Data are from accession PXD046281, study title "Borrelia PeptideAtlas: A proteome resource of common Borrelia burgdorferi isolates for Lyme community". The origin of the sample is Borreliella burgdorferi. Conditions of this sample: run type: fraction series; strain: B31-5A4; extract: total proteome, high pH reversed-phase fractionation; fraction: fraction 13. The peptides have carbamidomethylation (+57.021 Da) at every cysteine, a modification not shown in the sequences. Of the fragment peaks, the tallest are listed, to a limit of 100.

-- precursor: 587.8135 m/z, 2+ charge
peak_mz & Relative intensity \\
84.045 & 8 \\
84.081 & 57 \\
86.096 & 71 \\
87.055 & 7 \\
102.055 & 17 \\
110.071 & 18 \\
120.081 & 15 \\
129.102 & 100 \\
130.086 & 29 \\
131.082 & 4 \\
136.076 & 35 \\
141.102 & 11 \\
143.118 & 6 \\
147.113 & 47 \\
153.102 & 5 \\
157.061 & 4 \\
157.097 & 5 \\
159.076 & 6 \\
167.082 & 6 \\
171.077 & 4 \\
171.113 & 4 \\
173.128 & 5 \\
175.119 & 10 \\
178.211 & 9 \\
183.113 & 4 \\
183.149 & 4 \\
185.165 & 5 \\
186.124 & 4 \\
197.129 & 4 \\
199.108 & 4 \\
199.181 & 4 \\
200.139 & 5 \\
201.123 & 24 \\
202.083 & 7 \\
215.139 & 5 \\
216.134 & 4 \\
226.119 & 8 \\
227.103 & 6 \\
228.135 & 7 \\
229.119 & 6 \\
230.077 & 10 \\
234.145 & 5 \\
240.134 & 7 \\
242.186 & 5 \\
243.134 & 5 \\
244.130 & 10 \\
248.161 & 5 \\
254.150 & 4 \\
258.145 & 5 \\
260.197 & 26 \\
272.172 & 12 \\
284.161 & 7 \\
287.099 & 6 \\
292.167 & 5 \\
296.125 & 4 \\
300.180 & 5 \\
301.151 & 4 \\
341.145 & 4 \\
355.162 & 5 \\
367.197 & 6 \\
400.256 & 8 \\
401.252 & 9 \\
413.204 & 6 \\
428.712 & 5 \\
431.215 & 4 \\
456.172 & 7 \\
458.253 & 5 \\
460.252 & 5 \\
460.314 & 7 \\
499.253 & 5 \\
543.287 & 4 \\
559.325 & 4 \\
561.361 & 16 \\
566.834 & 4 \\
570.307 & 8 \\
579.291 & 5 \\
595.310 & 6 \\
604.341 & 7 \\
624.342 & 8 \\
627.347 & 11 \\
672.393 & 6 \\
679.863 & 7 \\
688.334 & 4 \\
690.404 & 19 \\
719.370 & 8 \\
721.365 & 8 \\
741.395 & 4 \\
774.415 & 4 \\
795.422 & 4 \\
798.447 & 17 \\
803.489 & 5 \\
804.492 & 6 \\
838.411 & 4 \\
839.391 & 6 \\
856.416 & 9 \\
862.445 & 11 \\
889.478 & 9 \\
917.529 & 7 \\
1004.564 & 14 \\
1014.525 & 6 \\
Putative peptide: unidentified